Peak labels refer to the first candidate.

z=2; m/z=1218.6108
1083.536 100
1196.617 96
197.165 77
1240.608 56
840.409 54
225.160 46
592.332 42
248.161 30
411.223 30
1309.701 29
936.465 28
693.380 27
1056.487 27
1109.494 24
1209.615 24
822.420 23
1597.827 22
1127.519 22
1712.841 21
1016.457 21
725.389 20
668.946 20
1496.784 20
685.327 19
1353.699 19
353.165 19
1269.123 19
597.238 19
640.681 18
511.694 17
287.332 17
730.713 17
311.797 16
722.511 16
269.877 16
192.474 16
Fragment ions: [(197.165, "a2"), (225.160, "b2"), (248.161, "y2"), (411.223, "b4"), (592.332, "y6"), (693.380, "y7"), (725.389, "b7"), (822.420, "y8"), (840.409, "b8"), (936.465, "y9"), (1056.487, "b10"), (1083.536, "y10"), (1127.519, "b11"), (1196.617, "y11"), (1209.615, "parent-H2O++"), (1240.608, "b12"), (1309.701, "y12"), (1353.699, "b13")]
Top candidate: (+26)-VVGEGKEDTDAIIFNETGTSVTK
Est. probability: 85%
Competing matches: nothing close
Mods: an acetaldehyde adduct on the N-terminus
Error: +0.1 ppm
Share of listed intensity explained: 69%
Bonds covered: 13 of 22
Protein match: Hypothetical lipoprotein (Fjoh_2499, A5FGZ0)
Residues: 55-77
Species: Flavobacterium johnsoniae
Neutral mass: 2435.207 Da
Order not fixed by the main ion series: V1-V2, G3-E4, G5-E7, T9-D10, G18-V21, T22-K23

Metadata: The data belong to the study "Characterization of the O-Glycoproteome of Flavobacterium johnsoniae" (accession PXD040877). Sample species: Flavobacterium johnsoniae UW101. Sample details: strain: UW101; extract: SDS-PAGE gel bands, trypsin digest. The peptides result from digestion with trypsin. The data come from Orbitrap Fusion Lumos.